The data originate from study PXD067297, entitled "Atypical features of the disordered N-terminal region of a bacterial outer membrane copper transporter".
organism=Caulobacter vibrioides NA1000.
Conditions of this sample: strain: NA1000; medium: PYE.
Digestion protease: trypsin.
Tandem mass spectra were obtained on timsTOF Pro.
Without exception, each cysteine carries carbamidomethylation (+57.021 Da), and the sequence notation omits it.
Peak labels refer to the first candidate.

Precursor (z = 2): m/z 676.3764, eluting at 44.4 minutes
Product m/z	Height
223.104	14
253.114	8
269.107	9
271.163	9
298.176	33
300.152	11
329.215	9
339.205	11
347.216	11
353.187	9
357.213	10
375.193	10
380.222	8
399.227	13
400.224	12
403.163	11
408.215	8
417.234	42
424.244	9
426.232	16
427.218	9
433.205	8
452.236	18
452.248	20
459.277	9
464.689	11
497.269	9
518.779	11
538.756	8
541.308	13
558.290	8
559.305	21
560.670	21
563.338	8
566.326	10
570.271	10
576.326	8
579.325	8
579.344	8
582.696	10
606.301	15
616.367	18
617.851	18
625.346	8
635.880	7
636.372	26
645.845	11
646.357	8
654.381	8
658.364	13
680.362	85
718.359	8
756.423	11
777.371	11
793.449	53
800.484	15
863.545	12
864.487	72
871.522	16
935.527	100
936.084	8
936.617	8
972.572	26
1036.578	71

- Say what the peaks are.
  579.325: y5; 680.362: y6 +T; 793.449: y7 +I; 864.487: y8 +A; 935.527: y9 +A; 1036.578: y10 +T; 518.779: y10++; 417.234: b4; 559.305: b6 +AA; 616.367: y6-CH4SO; 800.484: y8-CH4SO; 871.522: y9-CH4SO; 972.572: y10-CH4SO; 566.326: y11-H2O++; 298.176: b3-H2O; 399.227: b4-H2O; 541.308: b6-H2O; 654.381: b7-H2O; 357.213: int LTAA

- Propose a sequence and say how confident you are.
  #1 TTLTAAITM(ox)TLAK (0.99)

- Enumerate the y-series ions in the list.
  y5, y6, y7, y8, y9 and y10.

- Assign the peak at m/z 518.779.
  m/z 518.779 corresponds to y10++, i.e. the last 10 residues (TAAITMTLAK), charge 2+.

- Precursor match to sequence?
  With a calculated m/z of 676.3787, the error comes to -3.4 ppm.

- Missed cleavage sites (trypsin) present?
  None were missed.